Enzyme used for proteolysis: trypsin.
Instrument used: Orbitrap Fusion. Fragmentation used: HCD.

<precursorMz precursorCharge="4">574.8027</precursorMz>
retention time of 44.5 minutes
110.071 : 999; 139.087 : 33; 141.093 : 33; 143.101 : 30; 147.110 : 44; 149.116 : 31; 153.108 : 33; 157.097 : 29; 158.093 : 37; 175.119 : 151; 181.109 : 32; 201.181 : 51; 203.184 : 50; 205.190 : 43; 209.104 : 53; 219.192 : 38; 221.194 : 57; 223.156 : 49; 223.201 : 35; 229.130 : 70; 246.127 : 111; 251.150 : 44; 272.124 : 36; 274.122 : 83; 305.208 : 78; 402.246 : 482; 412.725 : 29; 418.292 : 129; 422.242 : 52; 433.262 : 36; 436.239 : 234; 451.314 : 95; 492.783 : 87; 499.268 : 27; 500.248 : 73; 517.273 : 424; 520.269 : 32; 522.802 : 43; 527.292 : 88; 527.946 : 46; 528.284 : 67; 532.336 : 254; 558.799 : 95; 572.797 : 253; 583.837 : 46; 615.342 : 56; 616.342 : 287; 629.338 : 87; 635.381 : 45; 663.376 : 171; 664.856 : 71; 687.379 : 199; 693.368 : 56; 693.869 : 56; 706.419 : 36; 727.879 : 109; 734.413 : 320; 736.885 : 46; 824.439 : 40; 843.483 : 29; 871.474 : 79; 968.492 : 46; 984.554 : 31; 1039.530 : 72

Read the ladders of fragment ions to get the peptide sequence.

For precursor m/z 574.8027 and charge 4+: neutral mass 2295.182 Da.

We read the y series from the C-terminus, starting from water plus a proton (19.018):
y1 175.119: +156.101 = R
y ion 402.246: +227.127 = a gap, perhaps A + R, or L/I + N, or Q + V
y ion 517.273: +115.027 = perhaps D
y ion 616.342: +99.069 = V
y ion 687.379: +71.037 = A
y ion 824.439: +137.060 = H
y ion 968.492: +144.053 = a gap, perhaps G + S
y ion 1039.530: +71.038 = A
How far from the last y ion to MH+? 1256.66 = residues not identified by this step

Reading the b ions from the N-terminus, with a proton (1.007) as the start:
b1 418.292: +417.285 = L/I with the terminal +304.21
b2 532.336: +114.044 = N
b3 663.376: +131.040 = M
b4 734.413: +71.037 = A
b5 871.474: +137.061 = H
b6 984.554: +113.080 = L/I

Across the two ladders, b 984.554 to the complement of y 1039.530: 273.11 = a gap, perhaps C(+57.02) + L/I, or S + W

These singly charged ions give only part of the sequence: [iTRAQ8plex]-LNMAHL(273.11 Da)A(144.053 Da)HAV(115.027 Da)(227.127 Da)R. Each L may be isoleucine.

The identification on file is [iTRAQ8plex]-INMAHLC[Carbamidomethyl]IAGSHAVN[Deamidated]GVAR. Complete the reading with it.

The gap of 273.11 is C[Carbamidomethyl]I, calculated 273.115.
The gap of 144.053 is GS, calculated 144.053.
The gap of 115.027 is N[Deamidated], calculated 115.027.
The gap of 227.127 is GVA, calculated 227.127.
Whole peptide: calculated 2295.188 Da, measured 2295.182.

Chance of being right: 99%
Interpreted peaks:
Imm-H: 110.07
internal GV: 157.10
y1-17: 158.09
y1: 175.12
internal AH-28: 181.11
internal AH: 209.10
internal HL-28: 223.16
y2-17: 229.13
internal LC[Carbamidomethyl]-28: 246.13
internal HL: 251.15
internal VN[Deamidated]G: 272.12
internal LC[Carbamidomethyl]: 274.12
y4: 402.25
y8^2+: 412.73
b1: 418.29
b5^2+: 436.24
b6^2+: 492.78
y5-17: 500.25
y5: 517.27
y11^2+: 520.27
b2: 532.34
b7^2+: 572.80
y6: 616.34
b8^2+: 629.34
a3: 635.38
b3: 663.38
b9^2+: 664.86
y7: 687.38
b10^2+: 693.37
b10^2+ M+1: 693.87
a4: 706.42
b11-18^2+: 727.88
b4: 734.41
b11^2+: 736.89
y8: 824.44
a5: 843.48
b5: 871.47
y10: 968.49
b6: 984.55
y11: 1039.53